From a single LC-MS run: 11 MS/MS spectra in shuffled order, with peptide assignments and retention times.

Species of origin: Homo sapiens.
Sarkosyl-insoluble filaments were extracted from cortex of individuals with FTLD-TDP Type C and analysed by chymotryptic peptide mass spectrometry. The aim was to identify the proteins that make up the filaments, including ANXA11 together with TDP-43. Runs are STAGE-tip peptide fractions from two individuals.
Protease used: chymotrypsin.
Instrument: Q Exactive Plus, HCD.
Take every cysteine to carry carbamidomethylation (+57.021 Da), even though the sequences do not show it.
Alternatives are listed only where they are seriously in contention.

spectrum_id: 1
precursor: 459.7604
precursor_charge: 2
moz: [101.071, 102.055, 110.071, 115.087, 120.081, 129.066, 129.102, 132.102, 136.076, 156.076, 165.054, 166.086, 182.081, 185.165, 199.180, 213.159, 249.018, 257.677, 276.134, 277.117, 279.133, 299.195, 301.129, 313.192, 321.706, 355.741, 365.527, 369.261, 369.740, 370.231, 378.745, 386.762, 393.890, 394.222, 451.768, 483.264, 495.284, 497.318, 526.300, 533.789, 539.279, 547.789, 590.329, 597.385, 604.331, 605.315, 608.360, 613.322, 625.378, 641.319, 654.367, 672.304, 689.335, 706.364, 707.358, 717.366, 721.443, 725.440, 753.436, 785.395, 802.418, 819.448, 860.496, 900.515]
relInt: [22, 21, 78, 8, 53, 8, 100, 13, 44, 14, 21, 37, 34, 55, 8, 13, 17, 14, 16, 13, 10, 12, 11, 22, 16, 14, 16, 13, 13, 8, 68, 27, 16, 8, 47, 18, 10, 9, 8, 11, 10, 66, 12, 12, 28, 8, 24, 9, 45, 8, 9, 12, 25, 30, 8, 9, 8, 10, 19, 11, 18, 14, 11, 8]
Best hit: VLRQQQF
How sure: almost certain
Annotation: 101.071 imm Q; 120.081 imm F; 166.086 y1; 185.165 a2; 213.159 b2; 276.134 y2-H2O; 277.117 y2-NH3; 313.192 b5++; 369.261 b3; 497.318 b4; 597.385 a5; 625.378 b5; 689.335 y5-NH3; 706.364 y5; 725.440 a6; 753.436 b6; 802.418 y6-NH3; 819.448 y6
tR = 29.2 min

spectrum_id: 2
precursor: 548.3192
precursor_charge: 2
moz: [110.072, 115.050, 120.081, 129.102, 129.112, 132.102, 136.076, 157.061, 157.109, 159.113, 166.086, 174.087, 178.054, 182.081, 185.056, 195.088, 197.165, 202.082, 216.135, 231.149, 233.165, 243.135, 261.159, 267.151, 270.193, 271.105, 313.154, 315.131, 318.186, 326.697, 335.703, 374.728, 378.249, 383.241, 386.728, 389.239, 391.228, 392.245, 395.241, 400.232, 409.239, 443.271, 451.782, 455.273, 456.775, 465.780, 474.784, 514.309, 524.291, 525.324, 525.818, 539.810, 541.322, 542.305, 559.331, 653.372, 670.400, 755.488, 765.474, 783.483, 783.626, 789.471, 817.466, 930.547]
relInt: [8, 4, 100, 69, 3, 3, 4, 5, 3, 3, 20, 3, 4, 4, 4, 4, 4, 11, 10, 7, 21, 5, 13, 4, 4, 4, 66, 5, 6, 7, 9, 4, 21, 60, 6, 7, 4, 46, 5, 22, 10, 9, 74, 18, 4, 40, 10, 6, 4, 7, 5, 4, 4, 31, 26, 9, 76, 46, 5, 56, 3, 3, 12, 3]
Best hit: RIGQSKIFF
How sure: almost certain
Annotation: 120.081 imm F; 129.112 a1; 166.086 y1; 216.135 internal SK; 233.165 internal IF-CO; 261.159 internal IF; 270.193 b2; 313.154 y2; 326.697 b6-H2O++; 335.703 b6++; 383.241 b7-H2O++; 392.245 b7++; 455.273 b4; 456.775 b8-H2O++; 465.780 b8++; 514.309 a5; 524.291 b5-H2O; 539.810 precursor-NH3++; 542.305 b5; 653.372 b6-NH3; 670.400 b6; 755.488 a7; 765.474 b7-H2O; 783.483 b7; 930.547 b8
tR = 64.8 min

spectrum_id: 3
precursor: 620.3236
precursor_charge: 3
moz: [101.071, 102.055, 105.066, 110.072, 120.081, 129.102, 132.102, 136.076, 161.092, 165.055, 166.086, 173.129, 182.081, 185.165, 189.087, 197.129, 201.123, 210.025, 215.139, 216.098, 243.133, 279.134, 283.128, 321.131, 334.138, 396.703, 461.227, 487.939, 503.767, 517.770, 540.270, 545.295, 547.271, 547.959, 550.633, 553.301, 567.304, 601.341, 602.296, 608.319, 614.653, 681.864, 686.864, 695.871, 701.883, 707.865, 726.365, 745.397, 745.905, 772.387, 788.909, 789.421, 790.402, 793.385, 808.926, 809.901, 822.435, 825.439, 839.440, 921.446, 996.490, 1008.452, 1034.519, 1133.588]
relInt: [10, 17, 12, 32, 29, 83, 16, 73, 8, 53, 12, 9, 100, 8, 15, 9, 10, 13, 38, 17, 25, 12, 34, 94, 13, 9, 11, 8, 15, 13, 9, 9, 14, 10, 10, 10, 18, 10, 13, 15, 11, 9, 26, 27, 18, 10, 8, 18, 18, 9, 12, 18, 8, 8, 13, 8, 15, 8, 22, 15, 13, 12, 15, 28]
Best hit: SQKRYEEIVKEVSTY
How sure: almost certain
Annotation: 101.071 imm Q; 102.055 imm E; 136.076 imm Y; 182.081 y1; 216.098 b2; 283.128 y2; 396.703 b6++; 461.227 b7++; 517.770 b8++; 567.304 b9++; 614.653 precursor-NH3+++; 686.864 b11-H2O++; 695.871 b11++; 726.365 y6; 745.397 b12++; 745.905 b12++ 13C; 788.909 b13++; 822.435 y13++; 825.439 y7; 839.440 b14++; 921.446 b7; 1034.519 b8; 1133.588 b9
tR = 65.8 min

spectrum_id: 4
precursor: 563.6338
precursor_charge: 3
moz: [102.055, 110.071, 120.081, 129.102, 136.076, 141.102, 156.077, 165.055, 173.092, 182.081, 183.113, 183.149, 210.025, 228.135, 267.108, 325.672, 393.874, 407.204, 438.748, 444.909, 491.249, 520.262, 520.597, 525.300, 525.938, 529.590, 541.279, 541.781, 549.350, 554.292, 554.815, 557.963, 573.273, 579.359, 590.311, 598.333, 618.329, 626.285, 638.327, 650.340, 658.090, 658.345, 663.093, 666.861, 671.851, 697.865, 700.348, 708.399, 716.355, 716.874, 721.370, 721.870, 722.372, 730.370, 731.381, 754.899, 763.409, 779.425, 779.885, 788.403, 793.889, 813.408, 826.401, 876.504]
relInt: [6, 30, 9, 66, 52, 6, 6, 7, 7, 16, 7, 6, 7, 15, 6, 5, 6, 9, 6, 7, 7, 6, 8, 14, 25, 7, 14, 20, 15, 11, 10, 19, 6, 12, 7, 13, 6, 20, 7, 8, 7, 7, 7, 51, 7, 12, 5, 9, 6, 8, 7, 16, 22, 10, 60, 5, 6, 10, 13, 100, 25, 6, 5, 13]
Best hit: INEHRYPAEIRKY
How sure: almost certain
Annotation: 102.055 imm E; 110.071 imm H; 136.076 imm Y; 182.081 y1; 228.135 b2; 267.108 internal EH; 325.672 b5++; 407.204 b6++; 438.748 y7++; 444.909 y10+++; 491.249 b8++; 525.938 y12+++; 557.963 precursor-NH3+++; 579.359 y4; 598.333 y9++; 650.340 b5; 658.345 y10-NH3++; 666.861 y10++; 708.399 y5; 722.372 y11-H2O++; 731.381 y11++; 779.885 y12-NH3++; 788.403 y12++; 813.408 b6; 876.504 y7
tR = 27.3 min

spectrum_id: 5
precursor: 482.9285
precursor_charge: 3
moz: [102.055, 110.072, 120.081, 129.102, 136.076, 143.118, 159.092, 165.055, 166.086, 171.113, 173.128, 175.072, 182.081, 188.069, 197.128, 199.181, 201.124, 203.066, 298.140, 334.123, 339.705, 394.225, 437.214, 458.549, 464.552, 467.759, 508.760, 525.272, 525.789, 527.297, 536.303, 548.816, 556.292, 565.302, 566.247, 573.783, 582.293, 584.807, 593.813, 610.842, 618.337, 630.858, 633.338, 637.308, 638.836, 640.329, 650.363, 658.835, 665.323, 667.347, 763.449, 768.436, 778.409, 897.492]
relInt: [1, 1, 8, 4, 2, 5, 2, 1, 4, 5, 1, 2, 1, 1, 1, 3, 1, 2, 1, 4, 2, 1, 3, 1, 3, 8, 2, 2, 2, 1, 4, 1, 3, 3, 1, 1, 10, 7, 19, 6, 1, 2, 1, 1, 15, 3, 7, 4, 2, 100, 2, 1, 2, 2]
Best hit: IGLNDRIVERDF
How sure: almost certain
Annotation: 102.055 imm E; 120.081 imm F; 143.118 a2; 166.086 y1; 171.113 b2; 437.214 y3; 467.759 y7++; 525.272 y8++; 573.783 y9-NH3++; 582.293 y9++; 638.836 y10++; 658.835 y11-NH3++; 665.323 y5; 667.347 y11++; 778.409 y6
tR = 73.3 min

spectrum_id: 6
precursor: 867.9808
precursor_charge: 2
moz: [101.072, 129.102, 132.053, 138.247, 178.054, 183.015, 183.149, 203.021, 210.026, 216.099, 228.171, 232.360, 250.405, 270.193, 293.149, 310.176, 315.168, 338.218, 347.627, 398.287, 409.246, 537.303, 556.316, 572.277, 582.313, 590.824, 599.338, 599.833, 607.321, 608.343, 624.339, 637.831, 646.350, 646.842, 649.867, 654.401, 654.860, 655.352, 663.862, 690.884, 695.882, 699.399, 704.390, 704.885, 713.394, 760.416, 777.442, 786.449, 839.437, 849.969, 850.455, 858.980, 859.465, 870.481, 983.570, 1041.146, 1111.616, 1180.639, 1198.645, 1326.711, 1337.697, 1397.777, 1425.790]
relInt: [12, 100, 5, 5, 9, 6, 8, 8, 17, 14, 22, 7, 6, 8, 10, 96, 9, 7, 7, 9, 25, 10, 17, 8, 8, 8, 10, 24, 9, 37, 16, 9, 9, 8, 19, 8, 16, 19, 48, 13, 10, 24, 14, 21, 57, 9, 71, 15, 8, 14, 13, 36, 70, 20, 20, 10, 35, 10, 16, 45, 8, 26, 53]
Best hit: RLKQQSELQSQVKY
How sure: almost certain
Annotation: 101.072 imm Q; 216.099 internal QS; 228.171 internal VK; 270.193 b2; 293.149 y2-NH3; 310.176 y2; 315.168 internal SQV; 398.287 b3; 409.246 y3; 537.303 y4; 556.316 b9++; 590.824 b10-H2O++; 599.833 b10++; 607.321 y5-NH3; 624.339 y5; 654.401 b5; 654.860 b11-H2O++; 655.352 b11-NH3++; 663.862 b11++; 704.390 b12-H2O++; 704.885 b12-NH3++; 713.394 b12++; 777.442 b13++; 858.980 precursor-H2O++; 859.465 precursor-NH3++; 870.481 b7; 983.570 b8; 1111.616 b9; 1180.639 b10-H2O; 1198.645 b10; 1326.711 b11; 1425.790 b12
tR = 33.5 min

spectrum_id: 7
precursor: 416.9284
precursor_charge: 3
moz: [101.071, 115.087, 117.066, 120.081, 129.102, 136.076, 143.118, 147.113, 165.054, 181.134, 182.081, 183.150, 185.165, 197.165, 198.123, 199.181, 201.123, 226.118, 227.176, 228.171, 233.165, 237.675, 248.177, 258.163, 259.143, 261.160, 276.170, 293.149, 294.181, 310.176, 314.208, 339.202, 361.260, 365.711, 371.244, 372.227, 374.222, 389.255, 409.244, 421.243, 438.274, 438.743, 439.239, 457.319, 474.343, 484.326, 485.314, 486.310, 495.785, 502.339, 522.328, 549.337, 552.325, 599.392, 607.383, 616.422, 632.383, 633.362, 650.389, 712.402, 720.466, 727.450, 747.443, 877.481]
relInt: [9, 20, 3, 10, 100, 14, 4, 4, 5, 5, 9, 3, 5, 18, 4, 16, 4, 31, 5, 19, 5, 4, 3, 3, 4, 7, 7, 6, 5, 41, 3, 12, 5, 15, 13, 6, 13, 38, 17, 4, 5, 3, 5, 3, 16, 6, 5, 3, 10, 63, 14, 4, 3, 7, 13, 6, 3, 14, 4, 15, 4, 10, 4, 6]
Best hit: KFIIPQIVKY
How sure: almost certain
Annotation: 101.071 imm Q; 120.081 imm F; 136.076 imm Y; 182.081 y1; 198.123 internal PQ-CO; 199.181 internal II-CO; 226.118 internal PQ; 227.176 internal II; 228.171 internal VK; 233.165 internal FI-CO; 248.177 a2; 258.163 b2-H2O; 259.143 b2-NH3; 261.160 internal FI; 276.170 b2; 293.149 y2-NH3; 310.176 y2; 339.202 internal IPQ; 361.260 a3; 365.711 y6-NH3++; 371.244 b3-H2O; 372.227 b3-NH3; 374.222 y6++; 389.255 b3; 409.244 y3; 438.274 internal PQIV; 474.343 a4; 484.326 b4-H2O; 485.314 b4-NH3; 502.339 b4; 522.328 y4; 552.325 y9-NH3++; 599.392 b5; 633.362 y5-NH3; 650.389 y5; 727.450 b6; 747.443 y6
tR = 90.4 min

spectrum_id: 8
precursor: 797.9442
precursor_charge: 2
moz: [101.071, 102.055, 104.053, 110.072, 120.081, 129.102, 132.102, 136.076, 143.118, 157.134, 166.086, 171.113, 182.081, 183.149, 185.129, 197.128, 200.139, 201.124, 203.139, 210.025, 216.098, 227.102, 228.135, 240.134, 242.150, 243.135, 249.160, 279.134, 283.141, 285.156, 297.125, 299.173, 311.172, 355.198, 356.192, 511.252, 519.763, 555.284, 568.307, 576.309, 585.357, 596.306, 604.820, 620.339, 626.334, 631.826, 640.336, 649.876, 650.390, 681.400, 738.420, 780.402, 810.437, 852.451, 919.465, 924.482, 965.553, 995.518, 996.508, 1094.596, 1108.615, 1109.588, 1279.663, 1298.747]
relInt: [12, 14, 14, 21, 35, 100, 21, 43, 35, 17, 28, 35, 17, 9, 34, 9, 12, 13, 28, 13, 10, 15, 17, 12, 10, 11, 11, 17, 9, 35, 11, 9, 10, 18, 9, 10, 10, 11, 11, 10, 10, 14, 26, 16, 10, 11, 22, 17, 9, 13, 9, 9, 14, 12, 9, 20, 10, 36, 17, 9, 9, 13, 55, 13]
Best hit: GLNPEKVNIEGGAIAL
How sure: almost certain
Annotation: 102.055 imm E; 132.102 y1; 143.118 a2; 171.113 b2; 185.129 y2-H2O; 203.139 y2; 242.150 internal GAI; 285.156 b3; 299.173 internal GGAI; 355.198 internal PEK; 511.252 b5; 568.307 internal PEKVN; 576.309 b11++; 596.306 b12-NH3++; 604.820 b12++; 631.826 b13-NH3++; 640.336 b13++; 738.420 b7; 852.451 b8; 965.553 b9; 1094.596 b10; 1279.663 b13
tR = 90.7 min

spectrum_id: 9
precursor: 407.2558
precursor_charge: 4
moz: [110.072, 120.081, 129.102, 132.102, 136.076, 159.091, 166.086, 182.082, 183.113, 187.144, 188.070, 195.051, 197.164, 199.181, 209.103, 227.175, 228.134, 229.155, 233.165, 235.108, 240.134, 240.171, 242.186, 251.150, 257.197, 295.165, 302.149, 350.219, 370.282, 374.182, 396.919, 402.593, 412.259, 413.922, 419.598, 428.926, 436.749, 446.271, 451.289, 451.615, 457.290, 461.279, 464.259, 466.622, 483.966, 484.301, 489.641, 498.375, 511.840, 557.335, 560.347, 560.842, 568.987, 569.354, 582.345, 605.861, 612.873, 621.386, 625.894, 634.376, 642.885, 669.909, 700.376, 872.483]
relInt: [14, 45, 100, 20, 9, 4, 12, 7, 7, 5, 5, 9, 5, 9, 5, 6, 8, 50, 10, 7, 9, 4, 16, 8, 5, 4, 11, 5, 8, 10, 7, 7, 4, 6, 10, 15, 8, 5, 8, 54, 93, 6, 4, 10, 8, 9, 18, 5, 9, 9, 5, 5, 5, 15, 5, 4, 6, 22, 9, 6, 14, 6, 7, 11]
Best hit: KKLKPGLEKDFLPL
How sure: almost certain
Annotation: 120.081 imm F; 129.102 b2++; 132.102 y1; 229.155 y2; 240.171 b2-NH3; 257.197 b2; 370.282 b3; 428.926 b11+++; 466.622 b12+++; 498.375 b4; 511.840 b9++; 560.347 b10-H2O++; 560.842 b10-NH3++; 569.354 b10++; 634.376 b11-NH3++; 642.885 b11++
tR = 73.4 min

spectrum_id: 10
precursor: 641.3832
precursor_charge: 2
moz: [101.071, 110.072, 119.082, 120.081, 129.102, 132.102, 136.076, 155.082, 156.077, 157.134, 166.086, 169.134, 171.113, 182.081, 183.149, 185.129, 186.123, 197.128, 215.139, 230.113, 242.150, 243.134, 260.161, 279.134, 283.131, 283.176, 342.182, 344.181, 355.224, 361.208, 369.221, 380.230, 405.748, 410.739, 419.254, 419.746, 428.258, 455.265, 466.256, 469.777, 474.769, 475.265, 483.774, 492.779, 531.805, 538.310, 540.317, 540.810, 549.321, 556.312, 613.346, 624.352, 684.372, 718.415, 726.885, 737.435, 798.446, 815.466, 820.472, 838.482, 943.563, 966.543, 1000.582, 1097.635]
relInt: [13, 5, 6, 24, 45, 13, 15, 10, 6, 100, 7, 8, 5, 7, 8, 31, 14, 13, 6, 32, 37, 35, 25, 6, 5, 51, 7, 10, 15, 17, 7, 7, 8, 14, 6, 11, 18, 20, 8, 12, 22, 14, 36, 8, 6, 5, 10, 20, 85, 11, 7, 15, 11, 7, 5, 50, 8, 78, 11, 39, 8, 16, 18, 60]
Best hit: ALPGKPPFLTQL
How sure: almost certain
Annotation: 101.071 imm Q; 120.081 imm F; 132.102 y1; 155.082 internal PG; 157.134 a2; 185.129 b2; 186.123 internal GK; 197.128 internal LT-H2O; 215.139 internal LT; 230.113 internal TQ; 242.150 y2-H2O; 243.134 y2-NH3; 260.161 y2; 283.176 internal PGK; 342.182 internal PPF; 344.181 y3-NH3; 361.208 y3; 380.230 internal PGKP; 455.265 internal PPFL; 540.317 y10-H2O++; 540.810 y10-NH3++; 549.321 y10++; 556.312 internal PPFLT; 624.352 internal PGKPPF; 684.372 internal PPFLTQ; 718.415 y6; 798.446 y7-NH3; 815.466 y7; 943.563 y8; 1000.582 y9; 1097.635 y10
tR = 94.1 min

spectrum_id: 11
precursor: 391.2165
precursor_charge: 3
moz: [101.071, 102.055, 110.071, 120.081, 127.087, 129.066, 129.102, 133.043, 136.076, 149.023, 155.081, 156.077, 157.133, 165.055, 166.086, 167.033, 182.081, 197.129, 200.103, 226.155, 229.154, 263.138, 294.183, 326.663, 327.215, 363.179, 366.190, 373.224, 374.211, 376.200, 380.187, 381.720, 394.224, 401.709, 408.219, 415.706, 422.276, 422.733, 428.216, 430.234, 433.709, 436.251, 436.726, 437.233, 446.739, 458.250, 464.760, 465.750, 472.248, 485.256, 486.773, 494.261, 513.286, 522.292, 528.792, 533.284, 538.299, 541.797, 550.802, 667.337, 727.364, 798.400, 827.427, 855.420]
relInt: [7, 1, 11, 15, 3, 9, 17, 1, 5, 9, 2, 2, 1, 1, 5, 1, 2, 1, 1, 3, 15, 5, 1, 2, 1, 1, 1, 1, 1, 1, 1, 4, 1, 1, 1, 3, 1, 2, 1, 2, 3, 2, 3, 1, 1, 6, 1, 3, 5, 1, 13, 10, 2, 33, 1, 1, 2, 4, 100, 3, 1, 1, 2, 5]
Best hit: AGATGRRCLPL
How sure: almost certain
Annotation: 101.071 a2; 129.066 b2; 133.043 imm C(cam); 200.103 b3; 229.154 y2; 415.706 b8++; 436.251 y7++; 472.248 b9++; 486.773 y8++; 513.286 y9-H2O++; 522.292 y9++; 541.797 y10-H2O++; 550.802 y10++
tR = 36.1 min